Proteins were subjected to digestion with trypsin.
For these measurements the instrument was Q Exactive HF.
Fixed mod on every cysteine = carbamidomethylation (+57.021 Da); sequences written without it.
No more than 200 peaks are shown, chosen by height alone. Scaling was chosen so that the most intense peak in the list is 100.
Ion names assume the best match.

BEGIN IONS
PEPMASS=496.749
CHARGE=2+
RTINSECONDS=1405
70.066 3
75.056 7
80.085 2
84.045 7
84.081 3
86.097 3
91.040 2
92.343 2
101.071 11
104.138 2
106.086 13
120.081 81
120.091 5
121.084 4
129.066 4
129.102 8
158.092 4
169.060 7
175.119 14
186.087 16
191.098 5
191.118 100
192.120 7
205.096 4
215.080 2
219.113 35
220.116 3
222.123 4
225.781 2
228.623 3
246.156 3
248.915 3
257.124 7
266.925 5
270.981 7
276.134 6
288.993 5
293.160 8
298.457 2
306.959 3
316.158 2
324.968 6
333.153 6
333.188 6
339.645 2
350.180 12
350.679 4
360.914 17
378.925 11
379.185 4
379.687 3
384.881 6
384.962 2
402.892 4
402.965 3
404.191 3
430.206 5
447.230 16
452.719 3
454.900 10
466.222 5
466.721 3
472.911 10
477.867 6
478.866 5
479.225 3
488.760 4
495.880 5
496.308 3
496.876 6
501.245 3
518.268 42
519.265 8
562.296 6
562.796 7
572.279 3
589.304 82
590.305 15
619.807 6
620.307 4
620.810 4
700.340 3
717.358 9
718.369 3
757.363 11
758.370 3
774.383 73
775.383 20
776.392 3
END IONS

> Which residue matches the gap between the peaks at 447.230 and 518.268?
The match is alanine (A): gap 71.038, residue mass 71.037.

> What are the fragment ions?
191.12 [a2]; 589.30 [y6]; 120.08 [immonium F]; 774.38 [y8]; 518.27 [y5]; 219.11 [b2]; 775.38 [y8 isotope]; 447.23 [y4]; 186.09 [int. GQ]; 590.31 [y6 isotope]; 175.12 [y1]; 350.18 [y7-H2O++]; 757.36 [y8-NH3]; 101.07 [immonium Q]; 717.36 [y7]; 84.05 [immonium Q-NH3]; 257.12 [int. GQA]; 192.12 [a2 isotope]; 333.19 [y3]; 333.15 [int. FGQ]; 276.13 [b3]; 430.21 [y4-NH3]; 205.10 [int. FG]; 121.08 [immonium F isotope]; 379.19 [y8-NH3++]; 350.68 [y7-H2O++ isotope]; 158.09 [y1-NH3]; 246.16 [y2]; 404.19 [b4]; 776.39 [y8 2nd isotope]; 220.12 [b2 isotope]; 700.34 [y7-NH3]; 572.28 [y6-NH3]; 758.37 [y8-NH3 isotope]; 452.72 [y9-NH3++]; 379.69 [y8-NH3++ isotope]; 501.25 [y5-NH3]; 316.16 [y3-NH3]

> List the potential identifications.
AFGQAANSAR
Reliability: very high

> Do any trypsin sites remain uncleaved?
It has none.

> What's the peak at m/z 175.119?
The ion y1 accounts for m/z 175.119: the last residue (R), charge 1+.

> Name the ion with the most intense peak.
The m/z 191.118 peak is a2, meaning the first 2 residues (AF), charge 1+, minus CO.

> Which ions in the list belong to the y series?
y1, y2, y3, y4, y5, y6, y7 and y8.